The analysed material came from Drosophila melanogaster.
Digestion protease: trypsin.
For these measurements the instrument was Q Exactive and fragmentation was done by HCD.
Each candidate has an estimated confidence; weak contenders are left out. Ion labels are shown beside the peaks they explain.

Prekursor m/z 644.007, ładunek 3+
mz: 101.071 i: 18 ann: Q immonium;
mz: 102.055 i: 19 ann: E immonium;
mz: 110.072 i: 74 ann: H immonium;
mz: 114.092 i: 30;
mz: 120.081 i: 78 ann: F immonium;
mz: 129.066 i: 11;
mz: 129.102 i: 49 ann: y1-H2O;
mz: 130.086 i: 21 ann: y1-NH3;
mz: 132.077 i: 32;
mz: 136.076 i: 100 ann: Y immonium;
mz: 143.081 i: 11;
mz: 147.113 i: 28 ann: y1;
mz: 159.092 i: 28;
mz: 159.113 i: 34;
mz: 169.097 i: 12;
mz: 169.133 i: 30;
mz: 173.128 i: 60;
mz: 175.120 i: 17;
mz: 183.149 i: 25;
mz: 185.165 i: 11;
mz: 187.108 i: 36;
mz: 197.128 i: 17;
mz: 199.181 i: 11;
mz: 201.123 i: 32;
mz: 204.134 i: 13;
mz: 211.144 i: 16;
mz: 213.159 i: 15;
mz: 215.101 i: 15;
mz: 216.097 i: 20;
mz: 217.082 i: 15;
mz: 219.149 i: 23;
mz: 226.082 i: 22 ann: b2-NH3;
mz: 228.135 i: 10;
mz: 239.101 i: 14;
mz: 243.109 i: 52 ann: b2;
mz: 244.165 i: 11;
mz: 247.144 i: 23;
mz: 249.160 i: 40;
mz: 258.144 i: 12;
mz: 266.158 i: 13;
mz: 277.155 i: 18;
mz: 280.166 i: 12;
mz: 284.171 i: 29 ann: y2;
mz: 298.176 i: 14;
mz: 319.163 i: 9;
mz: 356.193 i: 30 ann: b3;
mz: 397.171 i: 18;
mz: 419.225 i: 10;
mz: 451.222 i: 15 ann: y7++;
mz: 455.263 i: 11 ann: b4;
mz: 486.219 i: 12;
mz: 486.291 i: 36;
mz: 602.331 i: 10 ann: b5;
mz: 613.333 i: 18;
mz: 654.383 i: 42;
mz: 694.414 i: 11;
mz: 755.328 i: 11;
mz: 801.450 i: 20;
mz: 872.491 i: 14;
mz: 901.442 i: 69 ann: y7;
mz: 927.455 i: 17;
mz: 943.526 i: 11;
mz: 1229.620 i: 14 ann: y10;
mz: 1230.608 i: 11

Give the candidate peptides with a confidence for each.
NQIVFVTNLPN[+0.9840]EYLHK
Assignment confidence: strong

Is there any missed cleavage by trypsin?
Zero.

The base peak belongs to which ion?
The identity of the m/z 136.076 peak is Y immonium: the immonium ion of tyrosine.

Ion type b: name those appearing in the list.
b2, b3, b4 and b5.